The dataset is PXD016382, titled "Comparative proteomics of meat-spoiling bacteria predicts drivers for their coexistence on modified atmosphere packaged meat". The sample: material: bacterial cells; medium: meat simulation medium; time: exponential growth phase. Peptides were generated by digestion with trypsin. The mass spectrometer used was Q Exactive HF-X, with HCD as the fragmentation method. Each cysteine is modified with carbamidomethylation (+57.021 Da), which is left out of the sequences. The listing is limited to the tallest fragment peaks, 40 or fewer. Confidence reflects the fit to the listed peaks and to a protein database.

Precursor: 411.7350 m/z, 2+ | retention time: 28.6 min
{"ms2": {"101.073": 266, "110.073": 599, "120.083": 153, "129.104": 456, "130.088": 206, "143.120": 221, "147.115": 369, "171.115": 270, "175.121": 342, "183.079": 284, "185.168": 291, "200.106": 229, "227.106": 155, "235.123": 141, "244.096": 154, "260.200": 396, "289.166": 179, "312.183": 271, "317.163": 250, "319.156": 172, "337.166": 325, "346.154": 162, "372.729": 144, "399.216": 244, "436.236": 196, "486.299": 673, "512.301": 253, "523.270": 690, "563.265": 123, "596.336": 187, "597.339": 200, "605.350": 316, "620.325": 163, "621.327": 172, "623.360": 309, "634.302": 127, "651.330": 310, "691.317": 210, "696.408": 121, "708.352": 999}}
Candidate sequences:
  AQHPELK (95%)
Modifications: none; Elemental formula: C36H59N11O11; Calculated mass: 821.4396 Da; Error: +19.3 ppm; Bond coverage: 4 of 6; Species: Brochothrix thermosphacta; Neutral mass: 821.455 Da; Specificity: one end was not made by the enzyme; Order not shown by the fragments: A1-Q2, P4-E5
Peak identities: 147.115: y1 | 260.200: y2 | 486.299: y4 | 623.360: y5 | 312.183: y5(2+) | 200.106: b2 | 337.166: b3 | 563.265: b5 | 129.104: y1-H2O | 130.088: y1-NH3 | 605.350: y5-H2O | 183.079: b2-NH3 | 319.156: b3-H2O | 101.073: immonium Q | 110.073: immonium H